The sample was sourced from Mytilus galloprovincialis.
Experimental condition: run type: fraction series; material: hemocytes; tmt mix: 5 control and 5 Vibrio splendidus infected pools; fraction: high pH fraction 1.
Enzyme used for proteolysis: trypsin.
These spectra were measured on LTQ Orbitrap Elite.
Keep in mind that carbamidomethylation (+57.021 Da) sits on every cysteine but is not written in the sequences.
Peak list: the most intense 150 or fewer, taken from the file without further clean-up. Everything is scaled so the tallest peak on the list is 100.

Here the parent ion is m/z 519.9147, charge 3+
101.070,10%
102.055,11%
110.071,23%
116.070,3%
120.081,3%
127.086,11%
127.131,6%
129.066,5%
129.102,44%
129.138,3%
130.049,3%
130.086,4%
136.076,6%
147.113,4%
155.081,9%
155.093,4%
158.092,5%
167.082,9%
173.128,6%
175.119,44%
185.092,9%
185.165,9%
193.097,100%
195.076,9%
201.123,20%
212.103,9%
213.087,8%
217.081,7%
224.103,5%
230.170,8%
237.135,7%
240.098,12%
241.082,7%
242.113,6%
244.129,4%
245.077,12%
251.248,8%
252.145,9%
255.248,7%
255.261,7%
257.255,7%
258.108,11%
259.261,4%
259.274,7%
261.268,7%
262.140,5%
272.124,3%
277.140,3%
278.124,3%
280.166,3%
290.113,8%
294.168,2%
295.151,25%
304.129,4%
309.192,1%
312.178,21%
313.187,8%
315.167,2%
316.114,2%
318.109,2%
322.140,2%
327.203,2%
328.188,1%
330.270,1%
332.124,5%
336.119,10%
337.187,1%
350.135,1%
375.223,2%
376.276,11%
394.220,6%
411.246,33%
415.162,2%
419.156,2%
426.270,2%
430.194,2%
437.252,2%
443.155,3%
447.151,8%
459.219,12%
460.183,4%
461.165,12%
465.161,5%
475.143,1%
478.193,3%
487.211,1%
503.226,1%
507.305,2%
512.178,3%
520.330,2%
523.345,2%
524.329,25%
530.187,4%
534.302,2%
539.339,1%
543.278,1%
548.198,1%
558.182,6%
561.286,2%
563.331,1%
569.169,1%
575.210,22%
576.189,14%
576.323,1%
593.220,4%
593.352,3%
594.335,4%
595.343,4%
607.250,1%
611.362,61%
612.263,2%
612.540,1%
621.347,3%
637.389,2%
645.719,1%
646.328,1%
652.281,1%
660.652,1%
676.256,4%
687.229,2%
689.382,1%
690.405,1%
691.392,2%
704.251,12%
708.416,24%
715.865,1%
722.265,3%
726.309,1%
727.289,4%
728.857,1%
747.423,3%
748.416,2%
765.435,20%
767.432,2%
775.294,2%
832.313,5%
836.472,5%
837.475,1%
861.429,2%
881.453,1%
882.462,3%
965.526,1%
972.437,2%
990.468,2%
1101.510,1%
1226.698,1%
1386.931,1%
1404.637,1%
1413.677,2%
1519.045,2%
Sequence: not identified
Observed mass: 1556.722 Da